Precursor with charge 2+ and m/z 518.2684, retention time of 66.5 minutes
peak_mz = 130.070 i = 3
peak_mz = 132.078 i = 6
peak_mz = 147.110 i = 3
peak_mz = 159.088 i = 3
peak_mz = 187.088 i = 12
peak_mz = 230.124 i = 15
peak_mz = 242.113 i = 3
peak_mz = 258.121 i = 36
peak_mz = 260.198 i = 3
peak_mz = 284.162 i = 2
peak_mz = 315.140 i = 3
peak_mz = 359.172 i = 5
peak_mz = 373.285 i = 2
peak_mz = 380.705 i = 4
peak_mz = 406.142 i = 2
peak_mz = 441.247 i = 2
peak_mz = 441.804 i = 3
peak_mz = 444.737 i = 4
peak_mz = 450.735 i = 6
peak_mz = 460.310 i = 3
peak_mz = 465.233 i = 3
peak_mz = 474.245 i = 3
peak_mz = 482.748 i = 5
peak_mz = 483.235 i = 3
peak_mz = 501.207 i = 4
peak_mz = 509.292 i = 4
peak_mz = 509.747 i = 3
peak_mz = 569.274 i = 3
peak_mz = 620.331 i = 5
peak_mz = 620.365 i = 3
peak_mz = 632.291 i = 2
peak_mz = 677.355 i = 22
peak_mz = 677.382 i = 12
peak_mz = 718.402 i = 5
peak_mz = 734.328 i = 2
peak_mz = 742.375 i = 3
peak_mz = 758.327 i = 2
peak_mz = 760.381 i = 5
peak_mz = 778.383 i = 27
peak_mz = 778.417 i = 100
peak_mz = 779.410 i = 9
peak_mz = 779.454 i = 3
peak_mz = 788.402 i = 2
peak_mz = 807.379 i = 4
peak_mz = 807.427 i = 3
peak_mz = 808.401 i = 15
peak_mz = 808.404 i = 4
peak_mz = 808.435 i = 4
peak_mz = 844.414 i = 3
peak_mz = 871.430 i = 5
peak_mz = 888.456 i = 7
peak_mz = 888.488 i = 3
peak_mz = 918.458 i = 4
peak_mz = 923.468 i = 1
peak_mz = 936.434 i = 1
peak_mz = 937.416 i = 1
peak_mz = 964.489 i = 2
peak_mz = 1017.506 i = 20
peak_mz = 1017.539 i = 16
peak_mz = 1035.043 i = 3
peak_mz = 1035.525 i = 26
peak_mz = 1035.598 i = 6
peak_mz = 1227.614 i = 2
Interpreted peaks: 260.20 [y2+ +IK]; 373.29 [y3+ +L]; 460.31 [y4+ +S]; 677.36 [y6+ +GC(+57.02)]; 778.42 [y7+ +T]; 964.49 [y8+ +W]; 482.75 [y8++]; 258.12 [b2+ +AW]; 359.17 [b3+ +T]; 380.71 [y7-H2O++]; 474.25 [y8-NH3++]; 758.33 [b7-H2O+]; 871.43 [b8-H2O+]; 509.75 [prec-NH3++]; 1035.53 [prec+]
Sequences that fit:
1) AWTGC(+57.02)SLIK (99%)
Elemental formula: C46H74N12O13S; Calculated monoisotopic mass: 1034.5219 Da; Precursor mass error: +0.3 ppm; Matched intensity: 46%; Backbone bonds with an ion: 6 of 8; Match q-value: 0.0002; Source protein: Uncharacterized protein (D915_004302, A0A4E0RF41); Location: 74-82; Protein's organism: Fasciola hepatica; Order not fixed by the main ion series: G4-C5, I8-K9

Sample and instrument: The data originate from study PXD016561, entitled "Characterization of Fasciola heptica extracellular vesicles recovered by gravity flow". Species: Fasciola hepatica. The digest was prepared with trypsin.